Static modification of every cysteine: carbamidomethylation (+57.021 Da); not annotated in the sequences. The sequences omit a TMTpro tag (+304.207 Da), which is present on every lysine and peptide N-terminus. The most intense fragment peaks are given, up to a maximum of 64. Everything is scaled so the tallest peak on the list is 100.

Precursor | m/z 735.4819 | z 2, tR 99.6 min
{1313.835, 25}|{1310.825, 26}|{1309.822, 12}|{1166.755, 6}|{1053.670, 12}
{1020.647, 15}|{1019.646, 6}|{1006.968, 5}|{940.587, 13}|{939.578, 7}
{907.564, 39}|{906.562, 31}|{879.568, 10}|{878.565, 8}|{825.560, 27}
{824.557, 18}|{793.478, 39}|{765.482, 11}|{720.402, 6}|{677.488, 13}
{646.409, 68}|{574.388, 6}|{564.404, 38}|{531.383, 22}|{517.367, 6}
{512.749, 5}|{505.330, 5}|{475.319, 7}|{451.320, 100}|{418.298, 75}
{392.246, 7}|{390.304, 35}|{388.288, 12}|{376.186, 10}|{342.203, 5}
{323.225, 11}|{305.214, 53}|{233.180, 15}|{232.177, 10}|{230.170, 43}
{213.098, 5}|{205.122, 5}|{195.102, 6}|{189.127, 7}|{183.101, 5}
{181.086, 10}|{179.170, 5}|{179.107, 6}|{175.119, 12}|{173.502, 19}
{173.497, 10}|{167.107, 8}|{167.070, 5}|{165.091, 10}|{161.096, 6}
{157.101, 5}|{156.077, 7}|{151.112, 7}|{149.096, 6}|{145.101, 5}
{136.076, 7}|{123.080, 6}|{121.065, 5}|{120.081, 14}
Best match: LLDFLIK [40%]; alternatively LLDFILK [40%]; alternatively IIDFIIK [5%]; alternatively IIDFLLK [5%]
Peak annotations (first sequence):
451.320  y1
564.404  y2
677.488  y3
824.557  y4
939.578  y5
418.298  b1
531.383  b2
646.409  b3
793.478  b4
906.562  b5
1019.646  b6
390.304  a1
765.482  a4
878.565  a5
376.186  LDF internal
120.081  F immonium
305.214  tag ion

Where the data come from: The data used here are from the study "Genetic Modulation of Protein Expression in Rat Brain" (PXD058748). The sample was obtained from Rattus norvegicus. Protease used: trypsin. MS instrument: Orbitrap Fusion | fragmentation: HCD.